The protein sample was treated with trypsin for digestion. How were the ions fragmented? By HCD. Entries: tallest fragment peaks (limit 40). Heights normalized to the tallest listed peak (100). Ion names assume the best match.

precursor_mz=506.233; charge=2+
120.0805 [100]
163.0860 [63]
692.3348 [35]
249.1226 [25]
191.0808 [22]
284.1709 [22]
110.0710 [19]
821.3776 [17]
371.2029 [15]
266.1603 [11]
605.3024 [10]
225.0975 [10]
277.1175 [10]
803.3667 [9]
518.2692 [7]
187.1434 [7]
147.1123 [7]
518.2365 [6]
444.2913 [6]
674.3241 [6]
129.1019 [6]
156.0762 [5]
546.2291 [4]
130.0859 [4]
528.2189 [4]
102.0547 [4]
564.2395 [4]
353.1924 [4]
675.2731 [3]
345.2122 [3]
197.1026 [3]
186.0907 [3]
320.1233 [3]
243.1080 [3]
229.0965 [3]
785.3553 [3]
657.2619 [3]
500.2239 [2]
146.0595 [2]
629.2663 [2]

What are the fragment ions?
immonium F = 120.0805, a1+ = 163.0860, y6+ = 692.3348, b1+ = 191.0808, y2+ = 284.1709, immonium H = 110.0710, y7+ = 821.3776, y3+ = 371.2029, y2-H2O+ = 266.1603, y5+ = 605.3024, int(SH) = 225.0975, y7-H2O+ = 803.3667, y4+ = 518.2692, y1+ = 147.1123, y6-H2O+ = 674.3241, y1-H2O+ = 129.1019, y1-NH3+ = 130.0859, immonium E = 102.0547, y3-H2O+ = 353.1924, int(SH-CO) = 197.1026, b2+ = 320.1233

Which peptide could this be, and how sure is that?
(carb)-FESSFSHK
Posterior probability: 99%
Competing matches: none in contention

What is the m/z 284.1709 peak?
It is y2+ at m/z 284.1709: the last 2 residues (HK), charge 1+.

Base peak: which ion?
The identity of the m/z 120.0805 peak is immonium F: the immonium ion of phenylalanine.

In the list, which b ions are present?
b1 and b2.